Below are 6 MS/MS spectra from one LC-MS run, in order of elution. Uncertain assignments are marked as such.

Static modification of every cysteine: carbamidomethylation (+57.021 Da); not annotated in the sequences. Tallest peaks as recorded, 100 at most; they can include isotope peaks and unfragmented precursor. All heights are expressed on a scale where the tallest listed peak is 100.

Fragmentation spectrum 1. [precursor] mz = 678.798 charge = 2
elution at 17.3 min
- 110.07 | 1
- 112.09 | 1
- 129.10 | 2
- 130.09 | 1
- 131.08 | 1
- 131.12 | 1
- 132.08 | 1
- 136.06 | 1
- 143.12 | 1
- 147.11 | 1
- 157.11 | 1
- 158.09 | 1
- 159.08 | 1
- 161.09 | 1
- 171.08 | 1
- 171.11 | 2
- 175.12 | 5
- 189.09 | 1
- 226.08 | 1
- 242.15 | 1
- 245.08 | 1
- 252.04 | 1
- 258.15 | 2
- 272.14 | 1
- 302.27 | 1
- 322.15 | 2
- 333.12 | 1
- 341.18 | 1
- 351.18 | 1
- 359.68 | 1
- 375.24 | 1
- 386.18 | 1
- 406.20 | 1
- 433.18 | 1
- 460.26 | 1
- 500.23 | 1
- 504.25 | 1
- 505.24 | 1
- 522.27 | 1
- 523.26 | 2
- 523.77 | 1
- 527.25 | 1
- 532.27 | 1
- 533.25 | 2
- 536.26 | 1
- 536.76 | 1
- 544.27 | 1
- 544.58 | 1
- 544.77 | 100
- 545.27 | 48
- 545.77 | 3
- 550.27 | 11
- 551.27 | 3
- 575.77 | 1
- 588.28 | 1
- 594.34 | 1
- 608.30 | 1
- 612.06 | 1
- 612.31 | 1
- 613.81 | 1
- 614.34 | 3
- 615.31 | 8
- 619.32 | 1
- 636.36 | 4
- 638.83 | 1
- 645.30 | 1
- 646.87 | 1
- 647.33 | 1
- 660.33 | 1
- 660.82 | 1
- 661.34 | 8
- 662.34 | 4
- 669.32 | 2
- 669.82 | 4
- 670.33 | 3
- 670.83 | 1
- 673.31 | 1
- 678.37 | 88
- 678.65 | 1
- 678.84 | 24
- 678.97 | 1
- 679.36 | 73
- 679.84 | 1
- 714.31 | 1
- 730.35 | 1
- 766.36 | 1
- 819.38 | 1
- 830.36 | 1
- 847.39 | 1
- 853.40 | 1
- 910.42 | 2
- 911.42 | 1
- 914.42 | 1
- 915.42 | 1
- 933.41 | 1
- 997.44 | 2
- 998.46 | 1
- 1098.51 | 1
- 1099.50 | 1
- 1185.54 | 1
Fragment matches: no ion series assigned
Best match: not identified
Measured neutral mass: 1355.581 Da

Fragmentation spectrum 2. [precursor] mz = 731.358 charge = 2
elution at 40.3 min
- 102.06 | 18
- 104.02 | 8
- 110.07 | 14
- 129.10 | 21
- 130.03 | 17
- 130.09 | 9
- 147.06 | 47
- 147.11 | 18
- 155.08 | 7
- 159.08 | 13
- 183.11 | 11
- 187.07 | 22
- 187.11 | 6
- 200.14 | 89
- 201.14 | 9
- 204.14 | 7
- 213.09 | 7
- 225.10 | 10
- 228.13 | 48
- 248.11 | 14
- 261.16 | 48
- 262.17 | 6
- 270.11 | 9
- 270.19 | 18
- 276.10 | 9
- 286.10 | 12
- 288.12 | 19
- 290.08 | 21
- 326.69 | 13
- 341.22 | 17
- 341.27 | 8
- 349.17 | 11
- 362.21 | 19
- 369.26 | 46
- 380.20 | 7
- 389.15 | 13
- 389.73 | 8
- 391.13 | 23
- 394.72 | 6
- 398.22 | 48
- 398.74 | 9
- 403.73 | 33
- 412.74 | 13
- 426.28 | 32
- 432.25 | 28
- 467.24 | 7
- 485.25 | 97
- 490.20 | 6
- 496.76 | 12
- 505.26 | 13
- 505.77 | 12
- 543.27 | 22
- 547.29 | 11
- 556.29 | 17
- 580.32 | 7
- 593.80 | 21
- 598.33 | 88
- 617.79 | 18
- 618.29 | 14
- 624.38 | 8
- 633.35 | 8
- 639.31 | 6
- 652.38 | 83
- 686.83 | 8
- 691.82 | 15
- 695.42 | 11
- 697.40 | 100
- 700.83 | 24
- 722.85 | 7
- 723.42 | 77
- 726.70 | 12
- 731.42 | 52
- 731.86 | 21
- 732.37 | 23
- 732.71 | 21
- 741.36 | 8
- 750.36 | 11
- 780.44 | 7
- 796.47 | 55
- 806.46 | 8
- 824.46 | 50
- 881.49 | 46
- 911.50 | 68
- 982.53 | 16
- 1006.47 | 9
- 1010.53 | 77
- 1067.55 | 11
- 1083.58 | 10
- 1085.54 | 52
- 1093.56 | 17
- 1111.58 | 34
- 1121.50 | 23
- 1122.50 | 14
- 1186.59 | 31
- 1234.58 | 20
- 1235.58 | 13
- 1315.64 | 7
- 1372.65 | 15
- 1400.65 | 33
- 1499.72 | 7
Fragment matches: 147.11 y_1 +K; 505.26 y_5; 633.35 y_6 +K; 1006.47 y_9 +DEE; 1121.50 y_10 +D; 1234.58 y_11 +L; 617.79 y_11^2+; 228.13 b_2 +NL; 341.22 b_3 +L; 129.10 y_1-H2O; 130.09 y_1-NH3; 200.14 a_2; 722.85 p-NH3^2+; 102.06 imm E; 201.14 a_2 13C; 618.29 y_11^2+ 13C; 1122.50 y_10 13C; 1235.58 y_11 13C
Best match: NLLDDEEKGVSDK, 0.90
Molecular formula: C60H100N16O26
Cleavages seen: 6 of 12
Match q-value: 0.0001
Measured neutral mass: 1460.701 Da

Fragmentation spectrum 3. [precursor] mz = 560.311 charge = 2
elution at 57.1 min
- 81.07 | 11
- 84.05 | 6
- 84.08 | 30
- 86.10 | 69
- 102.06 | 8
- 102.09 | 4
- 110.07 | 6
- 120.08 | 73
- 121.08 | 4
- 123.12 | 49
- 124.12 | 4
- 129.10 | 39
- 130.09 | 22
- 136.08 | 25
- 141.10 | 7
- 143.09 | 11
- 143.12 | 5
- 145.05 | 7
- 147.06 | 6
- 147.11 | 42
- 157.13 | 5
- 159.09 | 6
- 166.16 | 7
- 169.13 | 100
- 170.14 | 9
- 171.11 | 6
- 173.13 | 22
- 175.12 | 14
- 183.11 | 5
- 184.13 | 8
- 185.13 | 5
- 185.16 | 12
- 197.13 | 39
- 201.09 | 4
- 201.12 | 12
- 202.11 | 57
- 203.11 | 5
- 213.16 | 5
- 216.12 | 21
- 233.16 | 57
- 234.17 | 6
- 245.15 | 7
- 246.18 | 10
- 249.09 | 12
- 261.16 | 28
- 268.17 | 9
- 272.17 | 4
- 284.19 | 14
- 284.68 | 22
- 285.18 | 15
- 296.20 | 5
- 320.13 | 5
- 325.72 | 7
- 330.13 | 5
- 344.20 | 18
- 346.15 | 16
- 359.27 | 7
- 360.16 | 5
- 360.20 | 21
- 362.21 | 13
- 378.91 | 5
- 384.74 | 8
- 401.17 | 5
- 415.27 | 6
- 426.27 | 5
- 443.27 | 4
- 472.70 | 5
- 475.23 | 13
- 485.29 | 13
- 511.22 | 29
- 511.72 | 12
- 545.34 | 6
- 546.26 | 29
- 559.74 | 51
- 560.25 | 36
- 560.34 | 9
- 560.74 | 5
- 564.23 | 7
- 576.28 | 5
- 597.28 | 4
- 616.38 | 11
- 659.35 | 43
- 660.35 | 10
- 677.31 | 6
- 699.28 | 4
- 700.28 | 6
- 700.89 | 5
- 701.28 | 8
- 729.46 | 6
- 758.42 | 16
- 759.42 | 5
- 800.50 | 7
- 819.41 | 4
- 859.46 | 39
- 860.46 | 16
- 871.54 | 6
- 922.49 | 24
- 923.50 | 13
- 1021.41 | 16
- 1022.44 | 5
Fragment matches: 175.12 y_1 +R; 545.34 y_5; 616.38 y_6 +A; 729.46 y_7 +L; 800.50 y_8 +A; 871.54 y_9 +A; 249.09 b_2 +M[Oxidation]T; 320.13 b_3 +A; 86.10 imm L/I
Best match: M[Oxidation]TAALAGLISR, 0.45
Measured neutral mass: 1118.607 Da

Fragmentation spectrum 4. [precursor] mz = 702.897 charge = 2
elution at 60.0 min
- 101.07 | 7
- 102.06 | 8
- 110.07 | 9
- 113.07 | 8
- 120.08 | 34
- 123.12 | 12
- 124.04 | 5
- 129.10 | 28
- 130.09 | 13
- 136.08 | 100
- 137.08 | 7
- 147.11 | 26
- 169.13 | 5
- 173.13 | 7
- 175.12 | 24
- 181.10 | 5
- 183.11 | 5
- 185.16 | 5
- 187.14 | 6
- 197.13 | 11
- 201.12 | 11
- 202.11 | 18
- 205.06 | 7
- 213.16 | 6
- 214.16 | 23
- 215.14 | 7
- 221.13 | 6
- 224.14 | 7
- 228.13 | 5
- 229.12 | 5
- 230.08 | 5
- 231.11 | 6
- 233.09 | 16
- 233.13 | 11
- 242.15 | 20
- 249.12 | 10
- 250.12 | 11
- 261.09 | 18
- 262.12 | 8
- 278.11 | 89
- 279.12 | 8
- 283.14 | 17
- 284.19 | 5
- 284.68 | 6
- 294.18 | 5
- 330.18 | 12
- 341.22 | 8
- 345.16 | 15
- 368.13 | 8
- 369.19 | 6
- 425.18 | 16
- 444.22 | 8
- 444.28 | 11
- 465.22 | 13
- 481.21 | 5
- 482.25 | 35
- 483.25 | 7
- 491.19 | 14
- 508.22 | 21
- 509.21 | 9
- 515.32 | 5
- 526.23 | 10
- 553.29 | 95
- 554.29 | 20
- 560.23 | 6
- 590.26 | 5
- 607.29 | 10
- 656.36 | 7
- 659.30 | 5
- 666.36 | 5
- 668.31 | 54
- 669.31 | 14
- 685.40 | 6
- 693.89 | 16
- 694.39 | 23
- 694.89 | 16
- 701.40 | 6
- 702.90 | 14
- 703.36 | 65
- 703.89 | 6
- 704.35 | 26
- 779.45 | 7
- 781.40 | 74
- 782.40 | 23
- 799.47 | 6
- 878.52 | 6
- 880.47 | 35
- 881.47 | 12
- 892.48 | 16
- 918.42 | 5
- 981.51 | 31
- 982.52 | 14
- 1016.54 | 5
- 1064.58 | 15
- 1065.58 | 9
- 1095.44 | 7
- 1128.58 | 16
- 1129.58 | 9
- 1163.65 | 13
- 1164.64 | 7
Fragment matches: 147.11 y_1 +K; 666.36 y_5; 779.45 y_6 +I; 878.52 y_7 +V; 1064.58 y_9 +GE; 1163.65 y_10 +V; 242.15 b_2 +QL; 341.22 b_3 +V; 129.10 y_1-H2O; 130.09 y_1-NH3; 224.14 b_2-H2O; 101.07 a_1; 214.16 a_2; 693.89 p-H2O^2+; 694.39 p-NH3^2+; 702.90 p^2+; 102.06 imm E; 120.08 imm F; 694.89 p-NH3^2+ 13C; 1065.58 y_9 13C; 1164.64 y_10 13C
Best match: QLVGEVISRFEK, 0.99
Molecular formula: C63H105N17O19
Cleavages seen: 6 of 11
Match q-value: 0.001
Measured neutral mass: 1403.779 Da

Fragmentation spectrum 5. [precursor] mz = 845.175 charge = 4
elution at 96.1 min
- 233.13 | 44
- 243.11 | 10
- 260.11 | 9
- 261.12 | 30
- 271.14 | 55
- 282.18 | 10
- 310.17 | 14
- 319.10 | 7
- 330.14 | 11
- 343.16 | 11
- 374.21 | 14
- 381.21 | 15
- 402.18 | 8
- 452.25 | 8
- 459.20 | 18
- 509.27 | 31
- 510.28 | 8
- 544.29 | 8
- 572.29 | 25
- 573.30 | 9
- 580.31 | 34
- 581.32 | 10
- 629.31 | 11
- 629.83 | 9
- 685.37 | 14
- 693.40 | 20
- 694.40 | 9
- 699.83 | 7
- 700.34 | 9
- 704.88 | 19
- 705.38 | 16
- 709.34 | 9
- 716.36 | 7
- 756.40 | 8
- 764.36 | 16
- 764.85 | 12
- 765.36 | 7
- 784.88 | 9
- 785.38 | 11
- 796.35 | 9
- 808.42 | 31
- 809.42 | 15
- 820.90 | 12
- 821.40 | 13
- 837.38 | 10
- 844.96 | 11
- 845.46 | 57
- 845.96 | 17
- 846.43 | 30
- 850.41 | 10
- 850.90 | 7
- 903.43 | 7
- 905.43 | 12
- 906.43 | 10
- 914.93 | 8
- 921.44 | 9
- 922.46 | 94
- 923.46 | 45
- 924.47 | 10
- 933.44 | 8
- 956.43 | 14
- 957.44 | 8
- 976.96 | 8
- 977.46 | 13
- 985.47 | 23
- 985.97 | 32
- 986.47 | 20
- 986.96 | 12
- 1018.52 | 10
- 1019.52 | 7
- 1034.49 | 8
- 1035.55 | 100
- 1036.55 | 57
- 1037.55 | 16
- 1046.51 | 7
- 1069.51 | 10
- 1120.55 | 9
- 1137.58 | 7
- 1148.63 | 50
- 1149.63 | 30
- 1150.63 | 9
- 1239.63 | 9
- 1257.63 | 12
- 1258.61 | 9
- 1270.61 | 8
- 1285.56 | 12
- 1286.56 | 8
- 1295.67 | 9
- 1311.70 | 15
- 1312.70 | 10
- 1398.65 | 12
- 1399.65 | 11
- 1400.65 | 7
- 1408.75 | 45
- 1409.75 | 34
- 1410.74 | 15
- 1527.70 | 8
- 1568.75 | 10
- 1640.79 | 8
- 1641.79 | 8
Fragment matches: 310.17 y_2 +YK; 381.21 y_3 +A; 452.25 y_4 +A; 509.27 y_5 +G; 580.31 y_6 +A; 808.42 y_8 +DL; 922.46 y_9 +N; 1035.55 y_10 +I; 1148.63 y_11 +I; 1311.70 y_12 +Y; 1408.75 y_13 +P; 704.88 y_13^2+; 271.14 b_3 +AAQ; 402.18 b_4 +M; 459.20 b_5 +G; 572.29 b_6 +I; 685.37 b_7 +L; 756.40 b_8 +A; 903.43 b_9 +M[Oxidation]; 1034.49 b_10 +M; 1270.61 b_12 +VH; 700.34 b_13^2+ +E; 1527.70 b_14 +Q; 764.36 b_14^2+; 1640.79 b_15 +L; 820.90 b_15^2+; 921.44 b_17^2+ +SN; 985.47 b_18^2+ +Q; 905.43 y_9-NH3; 1018.52 y_10-NH3; 976.96 b_18-NH3^2+; 544.29 a_6; 233.13 int(PY-CO); 243.11 int(NQ); 260.11 int(QM); 261.12 int(PY); 330.14 int(SNQ); 343.16 int(IND); 374.21 int(PYI); 716.36 int(PYIIND); 510.28 y_5 13C; 573.30 b_6 13C; 581.32 y_6 13C; 705.38 y_13^2+ 13C; 809.42 y_8 13C; 821.40 b_15^2+ 13C; 906.43 y_9-NH3 13C; 923.46 y_9 13C; 924.47 y_9 13C2; 977.46 b_18-NH3^2+ 13C; 985.97 b_18^2+ 13C; 986.47 b_18^2+ 13C2; 986.96 b_18^2+ 13C3; 1019.52 y_10-NH3 13C; 1036.55 y_10 13C; 1037.55 y_10 13C2; 1149.63 y_11 13C; 1150.63 y_11 13C2; 1312.70 y_12 13C; 1409.75 y_13 13C; 1410.74 y_13 13C2; 1641.79 b_15 13C
Best match: AAQMGILAM[Oxidation]MVHEQLSNQPYIINDLAGAAYK, 0.65; AAQMGILAMM[Oxidation]VHEQLSNQPYIINDLAGAAYK, 0.30
These differ only in where the modification sits.
Measured neutral mass: 3376.671 Da

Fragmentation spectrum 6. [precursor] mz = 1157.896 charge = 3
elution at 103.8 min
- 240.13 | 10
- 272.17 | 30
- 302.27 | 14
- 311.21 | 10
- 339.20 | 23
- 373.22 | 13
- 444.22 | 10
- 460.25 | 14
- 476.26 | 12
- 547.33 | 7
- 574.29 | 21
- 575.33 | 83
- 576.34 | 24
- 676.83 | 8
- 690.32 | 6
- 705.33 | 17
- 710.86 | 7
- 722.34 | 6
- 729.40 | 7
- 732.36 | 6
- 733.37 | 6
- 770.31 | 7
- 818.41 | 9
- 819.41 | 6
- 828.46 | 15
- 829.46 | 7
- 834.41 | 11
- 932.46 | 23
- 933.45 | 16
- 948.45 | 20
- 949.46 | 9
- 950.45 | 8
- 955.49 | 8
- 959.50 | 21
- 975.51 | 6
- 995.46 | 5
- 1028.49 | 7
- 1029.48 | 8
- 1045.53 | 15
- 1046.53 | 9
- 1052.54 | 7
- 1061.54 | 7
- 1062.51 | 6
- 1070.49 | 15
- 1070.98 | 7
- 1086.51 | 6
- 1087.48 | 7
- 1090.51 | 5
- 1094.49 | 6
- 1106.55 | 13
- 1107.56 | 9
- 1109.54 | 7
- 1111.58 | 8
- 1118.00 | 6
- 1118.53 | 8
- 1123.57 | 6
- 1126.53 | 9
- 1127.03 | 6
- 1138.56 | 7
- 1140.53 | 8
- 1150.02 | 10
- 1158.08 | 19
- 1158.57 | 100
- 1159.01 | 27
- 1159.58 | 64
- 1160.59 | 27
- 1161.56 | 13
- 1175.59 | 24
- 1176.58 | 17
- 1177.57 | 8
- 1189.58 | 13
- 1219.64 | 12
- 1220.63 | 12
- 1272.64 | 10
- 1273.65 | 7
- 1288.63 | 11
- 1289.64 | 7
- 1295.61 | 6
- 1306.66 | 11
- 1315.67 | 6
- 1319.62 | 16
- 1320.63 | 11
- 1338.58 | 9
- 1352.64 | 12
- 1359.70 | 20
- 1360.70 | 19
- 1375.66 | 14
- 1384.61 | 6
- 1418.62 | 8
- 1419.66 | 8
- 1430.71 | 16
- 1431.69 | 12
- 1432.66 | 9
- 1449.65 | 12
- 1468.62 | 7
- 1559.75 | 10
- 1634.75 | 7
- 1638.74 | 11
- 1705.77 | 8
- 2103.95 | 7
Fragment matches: 272.17 y_2 +PR; 373.22 y_3 +T; 460.25 y_4 +S; 574.29 y_5 +N; 834.41 y_7 +LM[Oxidation]; 948.45 y_8 +N; 1061.54 y_9 +L; 1175.59 y_10 +N; 476.26 b_5; 575.33 b_6 +V; 729.40 b_8 +PG; 828.46 b_9 +V; 959.50 b_10 +M; 1219.64 b_12 +FL; 710.86 b_15^2+ +SGG; 1319.62 b_26^2+; 1111.58 y_10-CH4SO; 1118.00 y_21-H2O^2+; 547.33 a_6; 240.13 int(PAA); 339.20 int(VPAA); 576.34 b_6 13C; 829.46 b_9 13C; 949.46 y_8 13C; 950.45 y_8 13C2; 1176.58 y_10 13C; 1220.63 b_12 13C
Best match: HVPAAVPGVMFLSGGMSEEEASINLNLM[Oxidation]NSTPR, 0.75; HVPAAVPGVMFLSGGM[Oxidation]SEEEASINLNLMNSTPR, 0.20
These differ only in where the modification sits.
Measured neutral mass: 3470.666 Da

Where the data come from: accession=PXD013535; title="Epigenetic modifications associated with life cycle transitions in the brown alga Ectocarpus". Species: Ectocarpus siliculosus. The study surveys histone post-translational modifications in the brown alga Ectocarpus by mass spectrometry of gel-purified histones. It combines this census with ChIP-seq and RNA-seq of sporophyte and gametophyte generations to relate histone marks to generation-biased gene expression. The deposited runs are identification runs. Recorded for this sample: strain: Ec32; material: histones from isolated nuclei; extract: acid-extracted histones, SDS-PAGE gel band, protease digest. Proteins were cut into peptides with trypsin. Instrument: Q Exactive HF-X, HCD.